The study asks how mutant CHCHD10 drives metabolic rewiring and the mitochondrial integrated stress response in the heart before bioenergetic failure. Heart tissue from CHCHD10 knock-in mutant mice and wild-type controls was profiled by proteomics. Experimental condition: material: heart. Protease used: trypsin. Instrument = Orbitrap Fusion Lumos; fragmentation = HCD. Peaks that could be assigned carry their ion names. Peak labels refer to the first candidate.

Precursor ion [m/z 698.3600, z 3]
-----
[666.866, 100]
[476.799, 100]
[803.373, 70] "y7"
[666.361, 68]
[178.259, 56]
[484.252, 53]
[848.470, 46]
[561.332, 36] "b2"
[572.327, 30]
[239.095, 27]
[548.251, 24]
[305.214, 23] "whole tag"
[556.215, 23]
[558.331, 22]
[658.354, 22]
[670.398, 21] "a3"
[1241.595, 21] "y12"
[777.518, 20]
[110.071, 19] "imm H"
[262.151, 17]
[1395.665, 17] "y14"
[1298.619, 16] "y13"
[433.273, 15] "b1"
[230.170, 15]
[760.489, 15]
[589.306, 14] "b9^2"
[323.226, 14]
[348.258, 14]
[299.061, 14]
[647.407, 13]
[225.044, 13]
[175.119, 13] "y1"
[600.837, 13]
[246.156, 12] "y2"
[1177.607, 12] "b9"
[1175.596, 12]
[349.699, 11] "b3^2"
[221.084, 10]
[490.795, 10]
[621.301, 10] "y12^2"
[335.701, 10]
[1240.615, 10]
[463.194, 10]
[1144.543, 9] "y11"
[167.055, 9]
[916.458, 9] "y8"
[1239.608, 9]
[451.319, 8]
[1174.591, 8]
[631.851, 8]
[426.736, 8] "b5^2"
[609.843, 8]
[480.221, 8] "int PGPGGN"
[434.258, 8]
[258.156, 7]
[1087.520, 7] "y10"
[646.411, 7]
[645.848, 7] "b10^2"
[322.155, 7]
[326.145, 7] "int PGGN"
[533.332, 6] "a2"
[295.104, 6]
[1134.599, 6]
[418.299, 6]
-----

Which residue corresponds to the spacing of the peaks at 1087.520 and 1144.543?
The residue matching the gap of 57.023 is glycine (G), residue mass 57.021.

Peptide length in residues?
17 residues.

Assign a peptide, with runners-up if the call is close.
(+304.21)-QQHPGPGGNIPAEMEAR [near certain, 99%]

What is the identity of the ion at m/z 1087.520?
The ion y10 gives the peak at m/z 1087.520; it corresponds to the last 10 residues (GNIPAEMEAR), charge 1+.

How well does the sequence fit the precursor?
From the calculated m/z, 698.3554, an error of +6.5 ppm follows.

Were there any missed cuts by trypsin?
Count: 0.